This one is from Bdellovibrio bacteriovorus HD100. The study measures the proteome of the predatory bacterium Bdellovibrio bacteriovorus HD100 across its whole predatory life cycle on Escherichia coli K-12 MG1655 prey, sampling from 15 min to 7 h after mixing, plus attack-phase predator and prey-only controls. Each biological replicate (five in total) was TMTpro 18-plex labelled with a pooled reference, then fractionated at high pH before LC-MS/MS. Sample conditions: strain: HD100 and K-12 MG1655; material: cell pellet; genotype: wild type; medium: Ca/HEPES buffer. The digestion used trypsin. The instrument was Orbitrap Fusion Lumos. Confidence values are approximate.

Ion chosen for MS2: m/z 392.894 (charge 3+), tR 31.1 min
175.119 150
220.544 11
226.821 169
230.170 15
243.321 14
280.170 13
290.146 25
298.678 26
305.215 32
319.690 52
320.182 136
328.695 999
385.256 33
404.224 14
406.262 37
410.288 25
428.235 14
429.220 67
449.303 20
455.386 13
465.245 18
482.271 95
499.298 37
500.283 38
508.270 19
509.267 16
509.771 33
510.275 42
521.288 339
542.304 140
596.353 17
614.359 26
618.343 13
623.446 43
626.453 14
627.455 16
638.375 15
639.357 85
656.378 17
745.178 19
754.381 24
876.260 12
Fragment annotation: 175.119 y1 +R, 290.146 y2 +D, 280.170 y4++ +IR, 656.378 y5 +P, 328.695 y5++, 406.262 b1 +[+304.2071]-T, 521.288 b2 +D, 618.343 b3 +P, 428.235 y3-H2O, 429.220 y3-NH3, 542.304 y4-NH3, 638.375 y5-H2O, 639.357 y5-NH3, 319.690 y5-H2O++, 320.182 y5-NH3++, 754.381 y6-NH3, 482.271 int DPIR, 305.215 tag ion
Leading candidate: [+304.2071]-TDPIRDR
Probability correct: 98%
Alternative assignments: n/a
Share of listed intensity explained: 77%
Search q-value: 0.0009
Source protein: Anthranilate synthase component II (Bd0234, Q6MR65)
Species: Bdellovibrio bacteriovorus
Neutral mass: 1175.660 Da
Order not fixed by the main ion series: I4-R5